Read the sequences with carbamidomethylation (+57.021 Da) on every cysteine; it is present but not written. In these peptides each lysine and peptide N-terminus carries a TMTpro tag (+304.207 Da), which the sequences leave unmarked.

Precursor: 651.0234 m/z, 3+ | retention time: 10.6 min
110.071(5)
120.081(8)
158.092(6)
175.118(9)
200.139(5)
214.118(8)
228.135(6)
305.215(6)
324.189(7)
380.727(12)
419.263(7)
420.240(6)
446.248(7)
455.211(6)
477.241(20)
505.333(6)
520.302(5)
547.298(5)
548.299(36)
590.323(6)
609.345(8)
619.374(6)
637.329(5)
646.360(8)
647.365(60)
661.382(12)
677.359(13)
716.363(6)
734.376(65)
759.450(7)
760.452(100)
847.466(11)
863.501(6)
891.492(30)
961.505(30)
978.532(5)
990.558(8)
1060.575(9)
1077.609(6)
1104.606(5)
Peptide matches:
1. NEVLMVNIGSLSTGGR	firm, 99%
Modified residues: only the fixed ones; Calculated monoisotopic mass: 1950.0529 Da; Precursor error: -2.3 ppm; Matched intensity: 81%; Neutral mass: 1950.048 Da; Stretches of unproven order: S12-G15
Interpreted peaks: 760.452 b4 | 734.376 y8 | 647.365 b3 | 548.299 b2 | 961.505 y10 | 891.492 b5 | 477.241 y5 | 677.359 y7 | 847.466 y9 | 175.118 y1 | 1060.575 y11 | 214.118 internal VN | 990.558 b6 | 419.263 b1 | 590.323 y6 | 158.092 y1-NH3 | 716.363 y8-H2O | 619.374 a3 | 305.215 whole tag | 863.501 a5 | 228.135 internal NI | 1104.606 b7 | 520.302 a2 | 200.139 internal NI-CO

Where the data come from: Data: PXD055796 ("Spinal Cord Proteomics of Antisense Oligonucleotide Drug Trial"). This sample is of Homo sapiens origin. The sample: run type: fraction series; material: spinal cord tissue; extract: high-pH reversed-phase peptide fraction; fraction: 06. Digestion: trypsin. Instrument: Orbitrap Astral, HCD.